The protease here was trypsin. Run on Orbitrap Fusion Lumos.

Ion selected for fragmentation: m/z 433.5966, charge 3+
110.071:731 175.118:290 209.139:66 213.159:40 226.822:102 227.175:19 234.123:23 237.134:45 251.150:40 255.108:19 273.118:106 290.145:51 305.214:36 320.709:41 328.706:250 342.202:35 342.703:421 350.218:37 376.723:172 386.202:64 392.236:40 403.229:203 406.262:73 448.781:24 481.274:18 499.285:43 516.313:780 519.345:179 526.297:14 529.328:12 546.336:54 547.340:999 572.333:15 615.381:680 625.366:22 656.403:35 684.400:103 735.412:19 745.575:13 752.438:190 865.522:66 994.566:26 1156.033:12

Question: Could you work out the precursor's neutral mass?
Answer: 1297.768 Da, which is the difference m/z − 1.00728 multiplied by 3.

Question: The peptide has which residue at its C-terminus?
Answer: Arginine [R].

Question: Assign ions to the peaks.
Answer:
- 175.118: y1 +R
- 290.145: y2 +D
- 403.229: y3 +L
- 516.313: y4 +L
- 615.381: y5 +V
- 752.438: y6 +H
- 376.723: y6 2+
- 865.522: y7 +I
- 547.340: b2 +[+304.2071]-EI
- 684.400: b3 +H
- 342.703: b3 2+
- 392.236: b4 2+ +V
- 448.781: b5 2+ +L
- 273.118: y2-NH3
- 386.202: y3-NH3
- 499.285: y4-NH3
- 735.412: y6-NH3
- 529.328: b2-H2O
- 406.262: a1
- 519.345: a2
- 656.403: a3
- 209.139: int HV-CO
- 213.159: int VL
- 227.175: int LL
- 237.134: int HV
- 251.150: int IH
- 342.202: int LLD
- 350.218: int IHV
- 110.071: H immonium
- 305.214: cleaved tag

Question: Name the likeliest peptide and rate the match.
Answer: [+304.2071]-EIHVLLDR
Reliability: 0.90
Other candidates: [+304.2071]-EIHVILDR (prob. 0.10)
I/L variants: identical fragment masses.

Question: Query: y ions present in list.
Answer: y1, y2, y3, y4, y5, y6 and y7.

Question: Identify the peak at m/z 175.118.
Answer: That's y1 at m/z 175.118, in other words the last residue (R), charge 1+.

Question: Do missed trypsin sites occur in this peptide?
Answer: No missed sites.

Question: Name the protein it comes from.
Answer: Efflux transporter (nolG, Q6MIU0), residues 183 to 190.